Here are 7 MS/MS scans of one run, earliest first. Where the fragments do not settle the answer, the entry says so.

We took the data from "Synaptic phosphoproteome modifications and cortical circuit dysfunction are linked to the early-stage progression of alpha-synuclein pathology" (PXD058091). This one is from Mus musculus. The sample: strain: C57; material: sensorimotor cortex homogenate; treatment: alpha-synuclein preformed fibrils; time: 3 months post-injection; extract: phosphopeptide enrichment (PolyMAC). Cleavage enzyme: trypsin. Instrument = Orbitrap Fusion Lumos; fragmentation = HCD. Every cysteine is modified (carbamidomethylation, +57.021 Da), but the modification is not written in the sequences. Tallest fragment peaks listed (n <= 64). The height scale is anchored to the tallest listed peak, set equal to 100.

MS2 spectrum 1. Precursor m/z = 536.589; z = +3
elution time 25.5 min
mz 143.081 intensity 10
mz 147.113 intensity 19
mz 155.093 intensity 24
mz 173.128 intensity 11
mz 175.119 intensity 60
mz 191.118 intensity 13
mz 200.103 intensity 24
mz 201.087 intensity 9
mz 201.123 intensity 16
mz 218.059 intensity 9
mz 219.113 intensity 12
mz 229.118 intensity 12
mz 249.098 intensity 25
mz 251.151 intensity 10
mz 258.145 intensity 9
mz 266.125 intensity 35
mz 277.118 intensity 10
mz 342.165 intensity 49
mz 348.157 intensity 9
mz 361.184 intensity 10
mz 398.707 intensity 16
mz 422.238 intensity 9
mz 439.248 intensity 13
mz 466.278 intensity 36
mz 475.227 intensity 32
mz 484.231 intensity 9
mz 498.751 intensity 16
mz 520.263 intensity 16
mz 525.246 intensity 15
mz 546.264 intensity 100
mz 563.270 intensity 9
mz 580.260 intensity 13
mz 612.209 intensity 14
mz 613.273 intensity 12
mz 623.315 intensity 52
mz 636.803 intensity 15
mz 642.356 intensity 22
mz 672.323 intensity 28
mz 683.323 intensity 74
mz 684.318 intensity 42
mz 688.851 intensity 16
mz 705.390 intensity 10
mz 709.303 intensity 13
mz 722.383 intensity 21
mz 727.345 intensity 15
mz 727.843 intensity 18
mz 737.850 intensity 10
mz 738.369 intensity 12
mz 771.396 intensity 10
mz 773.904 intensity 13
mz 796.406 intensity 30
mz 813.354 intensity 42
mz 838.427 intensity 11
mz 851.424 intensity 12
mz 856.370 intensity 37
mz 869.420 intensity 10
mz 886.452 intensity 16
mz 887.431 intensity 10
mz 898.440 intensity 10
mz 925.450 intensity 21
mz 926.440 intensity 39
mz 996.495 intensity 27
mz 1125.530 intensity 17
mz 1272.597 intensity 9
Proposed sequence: [-17.0265]-QLELESELQS[+79.9663]LQK (35%); else something unlisted (65%)
Identified fragments:
* 147.113 = y1
* 258.145 = y2-17
* 342.165 = y5(2+)
* 398.707 = y6(2+)
* 683.323 = b6
* 796.406 = y6
* 925.450 = b8
Probable co-eluting peptide: HQAFEAELHANADR, 3+, precursor 536.92. Ions: y1 175.119, b2 266.125, y3 361.184, y4 475.227, b4 484.231, y5 546.264, b5 613.273, b6 684.318, b7 813.354, b8 926.440, y9 996.495, y10 1125.530, y11 1272.597

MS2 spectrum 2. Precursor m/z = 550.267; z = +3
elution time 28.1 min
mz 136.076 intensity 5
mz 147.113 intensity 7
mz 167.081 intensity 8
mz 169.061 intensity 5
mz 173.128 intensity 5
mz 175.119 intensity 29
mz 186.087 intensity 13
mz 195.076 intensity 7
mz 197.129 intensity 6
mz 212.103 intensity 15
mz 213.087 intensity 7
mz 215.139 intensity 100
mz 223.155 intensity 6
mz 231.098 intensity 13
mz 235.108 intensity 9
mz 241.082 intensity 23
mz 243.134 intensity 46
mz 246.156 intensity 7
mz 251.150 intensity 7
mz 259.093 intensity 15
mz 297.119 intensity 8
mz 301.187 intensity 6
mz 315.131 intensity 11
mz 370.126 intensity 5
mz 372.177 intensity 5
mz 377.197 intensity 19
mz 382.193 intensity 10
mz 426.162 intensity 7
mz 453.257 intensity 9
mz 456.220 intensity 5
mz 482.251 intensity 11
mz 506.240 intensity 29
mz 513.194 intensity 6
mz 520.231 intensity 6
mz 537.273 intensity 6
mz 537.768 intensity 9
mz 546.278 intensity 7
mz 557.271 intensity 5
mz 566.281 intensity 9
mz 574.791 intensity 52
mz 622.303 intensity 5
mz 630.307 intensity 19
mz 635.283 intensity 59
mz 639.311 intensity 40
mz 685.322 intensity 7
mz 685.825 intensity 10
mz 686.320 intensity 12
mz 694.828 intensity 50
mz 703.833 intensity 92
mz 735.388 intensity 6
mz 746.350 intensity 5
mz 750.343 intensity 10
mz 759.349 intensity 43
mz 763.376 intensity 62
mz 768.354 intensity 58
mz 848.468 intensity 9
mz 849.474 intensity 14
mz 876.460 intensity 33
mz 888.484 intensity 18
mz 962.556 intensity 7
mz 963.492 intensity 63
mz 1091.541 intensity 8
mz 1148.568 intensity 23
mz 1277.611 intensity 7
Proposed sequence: LEEEGQSLKEEMAR (99%)
Identified fragments:
* 175.119 = y1
* 186.087 = internal GQ
* 215.139 = a2
* 231.098 = internal EE-28
* 241.082 = internal EE-18
* 243.134 = b2
* 246.156 = y2
* 259.093 = internal EE
* 297.119 = internal EGQ-18
* 315.131 = internal EGQ
* 372.177 = b3
* 377.197 = y3
* 382.193 = y6(2+)
* 482.251 = y8(2+)
* 506.240 = y4
* 537.273 = y9-18(2+)
* 537.768 = y9-17(2+)
* 546.278 = y9(2+)
* 566.281 = y10-17(2+)
* 574.791 = y10(2+)
* 630.307 = y11-18(2+)
* 635.283 = y5
* 639.311 = y11(2+)
* 694.828 = y12-18(2+)
* 703.833 = y12(2+)
* 746.350 = y6-17
* 759.349 = y13-18(2+)
* 763.376 = y6
* 768.354 = y13(2+)
* 876.460 = y7
* 963.492 = y8
* 1148.568 = y10
* 1277.611 = y11

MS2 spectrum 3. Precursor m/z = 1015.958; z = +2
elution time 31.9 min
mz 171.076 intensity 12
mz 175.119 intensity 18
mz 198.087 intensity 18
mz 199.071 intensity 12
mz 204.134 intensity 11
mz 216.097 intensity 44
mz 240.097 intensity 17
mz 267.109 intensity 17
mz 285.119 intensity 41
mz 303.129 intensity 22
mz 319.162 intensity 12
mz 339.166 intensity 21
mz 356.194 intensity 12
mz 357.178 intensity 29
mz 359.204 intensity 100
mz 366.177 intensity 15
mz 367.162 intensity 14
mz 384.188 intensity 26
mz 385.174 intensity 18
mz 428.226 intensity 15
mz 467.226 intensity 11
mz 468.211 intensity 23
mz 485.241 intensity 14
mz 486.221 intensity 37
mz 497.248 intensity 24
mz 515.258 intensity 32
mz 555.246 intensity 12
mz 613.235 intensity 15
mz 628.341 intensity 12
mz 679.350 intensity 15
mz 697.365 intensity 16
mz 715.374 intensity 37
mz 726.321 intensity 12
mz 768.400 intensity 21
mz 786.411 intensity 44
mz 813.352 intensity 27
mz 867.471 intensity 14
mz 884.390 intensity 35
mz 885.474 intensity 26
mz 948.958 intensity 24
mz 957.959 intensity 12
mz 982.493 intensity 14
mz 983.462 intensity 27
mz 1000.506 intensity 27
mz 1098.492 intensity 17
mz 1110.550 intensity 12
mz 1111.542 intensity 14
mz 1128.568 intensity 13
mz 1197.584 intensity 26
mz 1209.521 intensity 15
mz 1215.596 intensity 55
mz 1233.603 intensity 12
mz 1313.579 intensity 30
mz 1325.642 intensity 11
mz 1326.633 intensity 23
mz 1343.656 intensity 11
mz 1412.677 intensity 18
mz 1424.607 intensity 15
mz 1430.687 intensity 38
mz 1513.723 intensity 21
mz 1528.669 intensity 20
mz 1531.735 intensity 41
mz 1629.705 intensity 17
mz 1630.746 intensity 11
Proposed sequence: QSSVTSQSQDVASLSS[+79.9663]PSR (98%)
Identified fragments:
* 175.119 = y1
* 198.087 = b2-18
* 199.071 = b2-17
* 216.097 = b2
* 285.119 = b3-18
* 303.129 = b3
* 359.204 = y3
* 384.188 = b4-18
* 385.174 = b4-17
* 428.226 = y4-98
* 485.241 = b5-18
* 486.221 = b5-17
* 515.258 = y5-98
* 613.235 = y5
* 628.341 = y6-98
* 715.374 = y7-98
* 726.321 = y6
* 786.411 = y8-98
* 813.352 = y7
* 884.390 = y8
* 885.474 = y9-98
* 983.462 = y9
* 1000.506 = y10-98
* 1098.492 = y10
* 1128.568 = y11-98
* 1209.521 = y11-17
* 1215.596 = y12-98
* 1313.579 = y12
* 1343.656 = y13-98
* 1424.607 = y13-17
* 1430.687 = y14-98
* 1528.669 = y14
* 1531.735 = y15-98
* 1629.705 = y15

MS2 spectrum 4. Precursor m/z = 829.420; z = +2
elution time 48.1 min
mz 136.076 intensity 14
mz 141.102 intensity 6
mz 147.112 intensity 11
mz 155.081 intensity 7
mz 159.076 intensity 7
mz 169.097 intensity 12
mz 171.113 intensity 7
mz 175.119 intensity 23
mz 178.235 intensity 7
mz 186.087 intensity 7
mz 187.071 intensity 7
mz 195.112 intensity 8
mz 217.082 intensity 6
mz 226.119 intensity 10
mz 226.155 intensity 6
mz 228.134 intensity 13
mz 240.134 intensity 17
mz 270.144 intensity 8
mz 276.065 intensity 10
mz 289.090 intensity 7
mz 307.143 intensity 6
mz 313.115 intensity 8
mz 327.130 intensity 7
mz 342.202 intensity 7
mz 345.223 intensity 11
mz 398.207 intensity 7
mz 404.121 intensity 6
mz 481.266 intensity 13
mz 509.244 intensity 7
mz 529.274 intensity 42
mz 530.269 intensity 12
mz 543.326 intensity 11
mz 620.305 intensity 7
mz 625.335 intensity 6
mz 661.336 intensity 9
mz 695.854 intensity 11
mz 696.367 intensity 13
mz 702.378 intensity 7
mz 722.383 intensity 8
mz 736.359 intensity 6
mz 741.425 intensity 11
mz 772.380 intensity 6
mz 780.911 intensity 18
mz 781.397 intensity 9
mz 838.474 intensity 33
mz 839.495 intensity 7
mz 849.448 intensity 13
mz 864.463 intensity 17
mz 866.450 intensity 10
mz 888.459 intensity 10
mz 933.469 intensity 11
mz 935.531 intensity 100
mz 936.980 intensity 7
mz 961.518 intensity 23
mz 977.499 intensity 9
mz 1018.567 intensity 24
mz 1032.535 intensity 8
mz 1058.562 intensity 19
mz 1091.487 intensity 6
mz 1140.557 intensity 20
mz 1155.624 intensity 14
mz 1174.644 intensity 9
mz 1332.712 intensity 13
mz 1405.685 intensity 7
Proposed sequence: VQGTGVT[+79.9663]PPPTPLGTR (98%)
Identified fragments:
* 175.119 = y1
* 228.134 = b2
* 543.326 = y5
* 625.335 = b7-98
* 722.383 = b8-98
* 741.425 = y7
* 838.474 = y8
* 935.531 = y9
* 1018.567 = y10-98
Probable co-eluting peptide: DCQLNAHKDHQYQFLEDAVR, 3+, precursor 829.72. Ions: b2 276.065, y3 345.223, b3 404.121, y6 702.378, y7 849.448, y8 977.499, y11 1405.685

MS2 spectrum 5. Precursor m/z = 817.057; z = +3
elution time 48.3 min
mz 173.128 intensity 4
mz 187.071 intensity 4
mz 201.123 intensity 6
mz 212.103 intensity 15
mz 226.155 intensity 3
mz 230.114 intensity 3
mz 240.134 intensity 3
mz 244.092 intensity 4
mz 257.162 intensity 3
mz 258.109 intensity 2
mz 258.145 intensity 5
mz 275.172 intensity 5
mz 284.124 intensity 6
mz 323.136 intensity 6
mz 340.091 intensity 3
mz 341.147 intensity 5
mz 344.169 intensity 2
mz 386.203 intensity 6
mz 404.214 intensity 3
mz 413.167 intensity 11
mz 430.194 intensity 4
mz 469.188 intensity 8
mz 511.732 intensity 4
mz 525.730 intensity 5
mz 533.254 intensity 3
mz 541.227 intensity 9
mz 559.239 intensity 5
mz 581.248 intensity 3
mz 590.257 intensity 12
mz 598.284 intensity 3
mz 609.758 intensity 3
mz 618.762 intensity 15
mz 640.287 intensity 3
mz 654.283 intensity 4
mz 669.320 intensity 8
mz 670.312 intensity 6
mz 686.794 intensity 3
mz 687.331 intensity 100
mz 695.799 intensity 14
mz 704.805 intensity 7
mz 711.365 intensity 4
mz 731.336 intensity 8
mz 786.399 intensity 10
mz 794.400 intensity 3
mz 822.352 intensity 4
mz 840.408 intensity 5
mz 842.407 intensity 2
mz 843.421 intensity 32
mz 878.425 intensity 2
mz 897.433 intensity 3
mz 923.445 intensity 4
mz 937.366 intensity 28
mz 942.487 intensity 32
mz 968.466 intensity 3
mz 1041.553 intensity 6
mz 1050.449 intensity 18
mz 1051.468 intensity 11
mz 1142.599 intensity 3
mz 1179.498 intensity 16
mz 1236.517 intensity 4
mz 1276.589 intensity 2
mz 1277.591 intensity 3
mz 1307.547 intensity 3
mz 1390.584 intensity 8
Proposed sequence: AST[+79.9663]PKEQDLEGATVVGVPGEEQK (65%); else AS[+79.9663]TPKEQDLEGATVVGVPGEEQK (30%)
Identified fragments (best match):
* 173.128 = internal TV-28
* 187.071 = internal EG
* 201.123 = internal TV
* 212.103 = internal GAT-18
* 226.155 = internal PK
* 230.114 = internal GAT
* 244.092 = internal QD
* 257.162 = y2-18
* 258.109 = internal EQ
* 258.145 = y2-17
* 275.172 = y2
* 284.124 = internal PGE
* 340.091 = b3
* 344.169 = y6(2+)
* 386.203 = y3-18
* 404.214 = y3
* 413.167 = internal PGEE
* 469.188 = b8(2+)
* 525.730 = b9(2+)
* 533.254 = y4
* 541.227 = internal PGEEQ
* 581.248 = b10-18(2+)
* 590.257 = b10(2+)
* 598.284 = internal PKEQD
* 609.758 = b11-18(2+)
* 618.762 = b11(2+)
* 654.283 = b12(2+)
* 669.320 = y6-18
* 670.312 = y6-17
* 687.331 = y6
* 695.799 = b13-18(2+)
* 704.805 = b13(2+)
* 711.365 = internal PKEQDL
* 786.399 = y7
* 843.421 = y8
* 937.366 = b8
* 942.487 = y9
* 1041.553 = y10
* 1050.449 = b9
* 1142.599 = y11
* 1179.498 = b10
* 1236.517 = b11
* 1307.547 = b12
* 1390.584 = b13-18

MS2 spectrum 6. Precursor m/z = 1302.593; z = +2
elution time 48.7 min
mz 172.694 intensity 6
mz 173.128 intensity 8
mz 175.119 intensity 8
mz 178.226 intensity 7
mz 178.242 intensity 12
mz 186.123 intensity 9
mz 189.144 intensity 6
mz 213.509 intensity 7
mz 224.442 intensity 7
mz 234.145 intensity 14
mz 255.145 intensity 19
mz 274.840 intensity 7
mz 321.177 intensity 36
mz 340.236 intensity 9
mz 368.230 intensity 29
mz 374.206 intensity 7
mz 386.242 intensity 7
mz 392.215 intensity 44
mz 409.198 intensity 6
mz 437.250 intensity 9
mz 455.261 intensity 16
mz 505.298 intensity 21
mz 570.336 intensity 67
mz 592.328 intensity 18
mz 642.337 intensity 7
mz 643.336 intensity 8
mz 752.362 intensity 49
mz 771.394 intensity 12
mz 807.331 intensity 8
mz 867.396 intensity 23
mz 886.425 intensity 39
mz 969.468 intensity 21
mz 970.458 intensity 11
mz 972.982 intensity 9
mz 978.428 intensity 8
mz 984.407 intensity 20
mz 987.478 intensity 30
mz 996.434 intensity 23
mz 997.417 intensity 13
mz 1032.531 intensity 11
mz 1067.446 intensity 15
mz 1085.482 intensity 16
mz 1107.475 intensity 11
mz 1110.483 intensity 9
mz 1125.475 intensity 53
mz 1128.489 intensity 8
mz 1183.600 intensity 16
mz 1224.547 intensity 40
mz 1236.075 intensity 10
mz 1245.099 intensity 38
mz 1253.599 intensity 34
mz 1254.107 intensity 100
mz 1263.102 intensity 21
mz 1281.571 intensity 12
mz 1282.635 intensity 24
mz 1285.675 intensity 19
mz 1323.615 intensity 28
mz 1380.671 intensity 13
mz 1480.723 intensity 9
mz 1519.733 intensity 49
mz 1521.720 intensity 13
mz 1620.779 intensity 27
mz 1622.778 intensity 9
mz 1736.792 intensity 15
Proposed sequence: KGSIS[+79.9663]STQDTPVVVEEDCSLASSK (45%); else KGSISS[+79.9663]TQDTPVVVEEDCSLASSK (25%); else KGSISST[+79.9663]QDTPVVVEEDCSLASSK (15%); else KGS[+79.9663]ISSTQDTPVVVEEDCSLASSK (10%)
Identified fragments (best match):
* 186.123 = b2
* 234.145 = y2
* 255.145 = b3-18
* 321.177 = y3
* 368.230 = b4-18
* 374.206 = y4-18
* 386.242 = b4
* 392.215 = y4
* 455.261 = b5-98
* 505.298 = y5
* 592.328 = y6
* 643.336 = b7-98
* 752.362 = y7
* 771.394 = b8-98
* 867.396 = y8
* 886.425 = b9-98
* 978.428 = y9-18
* 984.407 = b9
* 987.478 = b10-98
* 996.434 = y9
* 1067.446 = b10-18
* 1107.475 = y10-18
* 1125.475 = y10
* 1183.600 = b12-98
* 1224.547 = y11
* 1253.599 = p-98(2+)
* 1281.571 = b12
* 1323.615 = y12
* 1519.733 = y14
* 1620.779 = y15

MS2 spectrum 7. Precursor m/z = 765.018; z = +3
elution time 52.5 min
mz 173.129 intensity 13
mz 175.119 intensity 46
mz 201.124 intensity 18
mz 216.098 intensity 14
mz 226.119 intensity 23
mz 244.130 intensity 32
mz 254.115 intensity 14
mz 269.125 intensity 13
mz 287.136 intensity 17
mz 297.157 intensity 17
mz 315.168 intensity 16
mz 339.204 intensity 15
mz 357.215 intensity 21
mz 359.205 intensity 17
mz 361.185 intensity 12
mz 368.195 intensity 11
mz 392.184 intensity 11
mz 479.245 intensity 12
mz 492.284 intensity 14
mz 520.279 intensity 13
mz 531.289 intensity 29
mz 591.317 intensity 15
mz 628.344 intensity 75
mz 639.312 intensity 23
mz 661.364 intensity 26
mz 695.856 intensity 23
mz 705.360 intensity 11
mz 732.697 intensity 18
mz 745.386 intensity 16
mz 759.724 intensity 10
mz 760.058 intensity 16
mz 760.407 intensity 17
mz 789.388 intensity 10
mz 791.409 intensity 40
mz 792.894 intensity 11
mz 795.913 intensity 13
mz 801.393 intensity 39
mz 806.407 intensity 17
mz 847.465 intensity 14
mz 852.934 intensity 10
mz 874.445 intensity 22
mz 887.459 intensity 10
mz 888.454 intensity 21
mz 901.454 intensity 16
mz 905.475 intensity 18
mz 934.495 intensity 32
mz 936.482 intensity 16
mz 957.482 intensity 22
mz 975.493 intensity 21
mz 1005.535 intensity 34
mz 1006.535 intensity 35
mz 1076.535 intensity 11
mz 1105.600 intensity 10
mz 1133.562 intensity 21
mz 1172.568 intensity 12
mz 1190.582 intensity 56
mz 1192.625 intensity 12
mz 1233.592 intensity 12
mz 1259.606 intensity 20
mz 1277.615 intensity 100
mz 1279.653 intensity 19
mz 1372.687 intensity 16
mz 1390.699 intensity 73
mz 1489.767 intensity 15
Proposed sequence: S[+79.9663]PSASSLSSMSSVASSVSSKPSR (65%); else SPSASS[+79.9663]LSSMSSVASSVSSKPSR (5%); else SPS[+79.9663]ASSLSSMSSVASSVSSKPSR (5%); else SPSAS[+79.9663]SLSSMSSVASSVSSKPSR (5%); else something unlisted (20%)
Identified fragments (best match):
* 175.119 = y1
* 254.115 = b3-98
* 359.205 = y3
* 661.364 = y6
* 705.360 = y14(2+)
* 847.465 = y8
* 934.495 = y9
* 1005.535 = y10
* 1006.535 = y10 iso1